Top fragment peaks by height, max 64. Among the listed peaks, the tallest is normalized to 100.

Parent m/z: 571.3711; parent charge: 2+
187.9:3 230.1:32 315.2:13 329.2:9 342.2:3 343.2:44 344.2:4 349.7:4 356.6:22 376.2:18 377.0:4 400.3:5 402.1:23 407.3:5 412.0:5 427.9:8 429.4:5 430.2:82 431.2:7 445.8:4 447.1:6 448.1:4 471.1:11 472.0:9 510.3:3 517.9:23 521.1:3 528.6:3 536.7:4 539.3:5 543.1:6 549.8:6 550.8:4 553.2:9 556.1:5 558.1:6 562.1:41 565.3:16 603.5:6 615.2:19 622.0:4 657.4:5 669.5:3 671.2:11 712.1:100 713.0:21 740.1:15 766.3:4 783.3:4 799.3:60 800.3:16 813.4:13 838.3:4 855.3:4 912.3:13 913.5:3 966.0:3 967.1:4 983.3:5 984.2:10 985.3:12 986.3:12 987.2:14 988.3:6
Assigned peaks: 376.2 (y1), 447.1 (y2), 615.2 (y4), 712.1 (y5), 356.6 (y5 2+), 799.3 (y6), 343.2 (b1), 430.2 (b2), 766.3 (b6), 412.0 (b2-H2O), 315.2 (a1), 402.1 (a2), 562.1 (prec-H2O 2+), 431.2 (b2 M+1), 713.0 (y5 M+1), 800.3 (y6 M+1)
Match: (tmt)-LSPPAAK(tmt)
Reliability: 98%
Molecular formula: C47[13C]8H94N10[15N]2O13; Precursor mass error: +0.4 ppm; Explained intensity: 58%; Source protein: Rab3 GTPase-activating protein non-catalytic subunit (Rab3gap2, Q8BMG7); Position in protein: 905-911; Protein's organism: Mus musculus

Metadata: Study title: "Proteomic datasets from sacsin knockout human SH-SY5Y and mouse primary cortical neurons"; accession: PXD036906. This one is from Mus musculus. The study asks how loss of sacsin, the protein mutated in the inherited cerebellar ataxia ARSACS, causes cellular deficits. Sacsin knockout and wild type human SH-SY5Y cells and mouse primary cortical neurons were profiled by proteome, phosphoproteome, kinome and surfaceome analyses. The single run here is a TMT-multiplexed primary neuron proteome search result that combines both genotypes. The protease used was trypsin. Ion dissociation was performed by CID. Fragment masses are of low resolution, good to about 0.5 m/z.